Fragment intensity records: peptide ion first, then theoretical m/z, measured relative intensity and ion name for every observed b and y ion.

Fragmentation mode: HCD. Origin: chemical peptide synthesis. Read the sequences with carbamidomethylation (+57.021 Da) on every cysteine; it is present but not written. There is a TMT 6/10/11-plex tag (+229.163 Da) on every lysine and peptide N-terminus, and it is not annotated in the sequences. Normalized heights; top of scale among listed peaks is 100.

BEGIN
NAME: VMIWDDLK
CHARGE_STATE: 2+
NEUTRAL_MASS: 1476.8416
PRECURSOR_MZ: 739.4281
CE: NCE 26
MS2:
329.239 <57%> "b1"
376.276 <21%> "y1"
460.279 <36%> "b2"
489.360 <100%> "y2"
573.363 <46%> "b3"
604.387 <50%> "y3"
719.414 <15%> "y4"
759.443 <9%> "b4"
874.469 <28%> "b5"
905.493 <28%> "y5"
989.496 <42%> "b6"
1018.577 <12%> "y6"
1102.580 <5%> "b7"
1149.618 <26%> "y7"
END

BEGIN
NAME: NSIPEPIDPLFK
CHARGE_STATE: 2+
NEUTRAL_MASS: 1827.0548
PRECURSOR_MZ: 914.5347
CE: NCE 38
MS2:
344.213 <20%> "b1"
376.276 <23%> "y1"
431.245 <85%> "b2"
523.344 <23%> "y2"
529.826 <1%> "y7 2+"
544.329 <53%> "b3"
636.428 <4%> "y3"
641.382 <2%> "b4"
733.481 <100%> "y4"
770.425 <14%> "b5"
848.508 <8%> "y5"
980.561 <2%> "b7"
1058.645 <11%> "y7"
1095.588 <11%> "b8"
1284.740 <12%> "y9"
END

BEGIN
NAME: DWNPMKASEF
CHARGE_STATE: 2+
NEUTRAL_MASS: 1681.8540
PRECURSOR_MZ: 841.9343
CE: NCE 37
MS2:
345.197 <100%> "b1"
531.276 <35%> "b2"
615.839 <58%> "b6 2+"
645.319 <84%> "b3"
651.357 <33%> "b7 2+"
694.873 <27%> "b8 2+"
742.372 <12%> "b4"
759.395 <34%> "b9 2+"
810.456 <23%> "y5"
873.413 <17%> "b5"
941.496 <7%> "y6"
1038.549 <58%> "y7"
1152.592 <11%> "y8"
1338.671 <10%> "y9"
END

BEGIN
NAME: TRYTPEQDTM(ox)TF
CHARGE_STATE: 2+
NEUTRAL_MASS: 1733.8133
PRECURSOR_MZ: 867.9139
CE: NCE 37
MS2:
166.086 <11%> "y1"
267.134 <17%> "y2"
331.218 <2%> "b1"
414.169 <4%> "y3"
487.319 <6%> "b2"
489.266 <13%> "b6 2+"
553.296 <12%> "b7 2+"
610.809 <100%> "b8 2+"
661.333 <41%> "b9 2+"
734.851 <7%> "b10 2+"
751.430 <11%> "b4"
977.525 <20%> "b6"
1105.584 <8%> "b7"
1220.611 <42%> "b8"
1321.659 <11%> "b9"
END

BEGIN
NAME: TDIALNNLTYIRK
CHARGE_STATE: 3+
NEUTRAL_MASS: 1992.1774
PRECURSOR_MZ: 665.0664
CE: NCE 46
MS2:
331.218 <16%> "b1"
376.276 <77%> "y1"
446.245 <100%> "b2"
532.377 <4%> "y2"
559.329 <43%> "b3"
630.366 <75%> "b4"
717.935 <5%> "y10 2+"
743.450 <28%> "b5"
808.524 <6%> "y4"
857.493 <12%> "b6"
909.572 <4%> "y5"
971.536 <7%> "b7"
1136.699 <4%> "y7"
1250.742 <4%> "y8"
1363.826 <4%> "y9"
END